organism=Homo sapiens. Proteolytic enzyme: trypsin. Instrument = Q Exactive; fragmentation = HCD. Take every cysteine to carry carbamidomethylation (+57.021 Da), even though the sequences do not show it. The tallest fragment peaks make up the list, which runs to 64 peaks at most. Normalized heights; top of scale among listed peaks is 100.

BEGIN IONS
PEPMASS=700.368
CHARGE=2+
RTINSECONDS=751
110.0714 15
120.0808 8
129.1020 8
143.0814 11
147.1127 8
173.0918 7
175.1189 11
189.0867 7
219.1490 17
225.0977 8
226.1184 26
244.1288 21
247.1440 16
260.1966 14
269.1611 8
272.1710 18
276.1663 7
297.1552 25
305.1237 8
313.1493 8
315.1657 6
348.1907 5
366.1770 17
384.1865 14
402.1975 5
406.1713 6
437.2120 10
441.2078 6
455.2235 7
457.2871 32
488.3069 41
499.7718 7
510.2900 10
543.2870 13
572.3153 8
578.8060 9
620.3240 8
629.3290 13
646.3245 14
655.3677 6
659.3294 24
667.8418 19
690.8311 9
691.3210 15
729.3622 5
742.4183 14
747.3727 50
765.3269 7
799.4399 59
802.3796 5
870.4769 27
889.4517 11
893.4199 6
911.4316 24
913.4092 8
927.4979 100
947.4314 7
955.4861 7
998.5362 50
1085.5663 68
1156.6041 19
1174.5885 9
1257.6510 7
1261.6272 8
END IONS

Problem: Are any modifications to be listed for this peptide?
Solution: No, there is none to report.

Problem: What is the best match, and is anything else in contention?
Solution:
* AATASAGAGGIDGKPR | confident

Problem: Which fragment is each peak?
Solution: b(2) 143.0814; internal-AT 173.0918; y(1) 175.1189; b(3)-H2O 226.1184; b(3) 244.1288; y(2) 272.1710; b(4)-H2O 297.1552; b(4) 315.1657; b(5)-H2O 384.1865; b(5) 402.1975; b(6)-H2O 455.2235; y(4) 457.2871; y(11)²⁺ 499.7718; y(12)²⁺ 543.2870; y(5) 572.3153; y(13)²⁺ 578.8060; y(14)-H2O²⁺ 620.3240; y(14)²⁺ 629.3290; y(7) 742.4183; y(8) 799.4399; y(9) 870.4769; y(10) 927.4979; y(11) 998.5362; y(12) 1085.5663; y(13) 1156.6041; y(14) 1257.6510

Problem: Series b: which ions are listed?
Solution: b2, b3, b4 and b5.

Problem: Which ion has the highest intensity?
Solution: It is y(10) at m/z 927.4979: the last 10 residues (GAGGIDGKPR), charge 1+.